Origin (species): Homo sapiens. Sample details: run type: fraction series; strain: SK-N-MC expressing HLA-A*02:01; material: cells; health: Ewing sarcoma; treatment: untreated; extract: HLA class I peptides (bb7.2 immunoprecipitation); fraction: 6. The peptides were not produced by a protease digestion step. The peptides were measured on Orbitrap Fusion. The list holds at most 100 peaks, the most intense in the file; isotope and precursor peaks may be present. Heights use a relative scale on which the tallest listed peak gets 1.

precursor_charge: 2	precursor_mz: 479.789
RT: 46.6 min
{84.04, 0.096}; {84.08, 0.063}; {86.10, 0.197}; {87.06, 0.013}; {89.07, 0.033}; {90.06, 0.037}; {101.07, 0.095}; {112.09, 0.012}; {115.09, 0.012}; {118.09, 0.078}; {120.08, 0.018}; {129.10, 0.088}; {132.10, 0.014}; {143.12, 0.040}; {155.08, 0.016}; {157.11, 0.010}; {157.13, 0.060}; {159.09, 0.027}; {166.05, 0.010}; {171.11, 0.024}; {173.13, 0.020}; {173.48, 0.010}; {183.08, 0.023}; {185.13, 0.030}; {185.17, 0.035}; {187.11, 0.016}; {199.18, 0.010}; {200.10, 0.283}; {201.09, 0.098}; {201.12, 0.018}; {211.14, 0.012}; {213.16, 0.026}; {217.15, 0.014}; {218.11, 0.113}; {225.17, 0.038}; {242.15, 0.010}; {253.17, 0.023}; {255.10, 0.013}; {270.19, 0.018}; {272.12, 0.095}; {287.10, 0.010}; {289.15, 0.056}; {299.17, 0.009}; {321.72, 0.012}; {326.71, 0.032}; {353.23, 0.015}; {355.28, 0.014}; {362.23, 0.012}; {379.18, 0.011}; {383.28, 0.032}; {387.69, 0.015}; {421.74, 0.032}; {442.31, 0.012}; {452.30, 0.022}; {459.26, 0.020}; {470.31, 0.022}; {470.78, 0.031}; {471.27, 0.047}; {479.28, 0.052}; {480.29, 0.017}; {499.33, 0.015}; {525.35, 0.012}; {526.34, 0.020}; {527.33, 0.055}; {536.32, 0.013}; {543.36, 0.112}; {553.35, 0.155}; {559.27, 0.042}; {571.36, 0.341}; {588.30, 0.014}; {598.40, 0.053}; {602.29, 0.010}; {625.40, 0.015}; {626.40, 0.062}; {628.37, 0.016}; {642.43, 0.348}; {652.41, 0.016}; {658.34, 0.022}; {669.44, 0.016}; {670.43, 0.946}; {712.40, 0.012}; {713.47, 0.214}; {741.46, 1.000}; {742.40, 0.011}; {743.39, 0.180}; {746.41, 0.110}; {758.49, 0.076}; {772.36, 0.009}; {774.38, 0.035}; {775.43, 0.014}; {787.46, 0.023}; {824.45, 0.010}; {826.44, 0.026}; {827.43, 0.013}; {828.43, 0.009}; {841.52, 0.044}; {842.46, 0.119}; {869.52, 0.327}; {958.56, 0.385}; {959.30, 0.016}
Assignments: [(84.04, "immonium Q-NH3"), (86.10, "immonium L/I"), (90.06, "y1"), (101.07, "immonium Q"), (112.09, "immonium R-NH3"), (143.12, "int VA-CO"), (171.11, "int VA"), (173.13, "int LS-CO"), (200.10, "y2-H2O"), (201.09, "y2-NH3"), (201.12, "int LS"), (218.11, "y2"), (253.17, "b2-NH3"), (270.19, "b2"), (272.12, "y3-NH3"), (289.15, "y3"), (299.17, "int VAQ"), (326.71, "b6-H2O 2+"), (355.28, "a3"), (362.23, "b7-H2O 2+"), (383.28, "b3"), (442.31, "a4"), (452.30, "b4-H2O"), (470.31, "b4"), (470.78, "p-H2O 2+"), (471.27, "p-NH3 2+"), (543.36, "a5"), (553.35, "b5-H2O"), (559.27, "y6-NH3"), (571.36, "b5"), (642.43, "a6"), (652.41, "b6-H2O"), (670.43, "b6"), (713.47, "a7"), (741.46, "b7"), (869.52, "b8"), (958.56, "p")]
Top hit: RLLSTVAQA
ID confidence: high
Elemental formula: C41H75N13O13; Explained intensity: 74%; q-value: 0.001; From protein: Protein disulfide-isomerase A5 (PDIA5, Q14554); Protein positions: 65-73; Organism: Homo sapiens; Neutral mass: 957.563 Da; Order taken from the database: R1-L2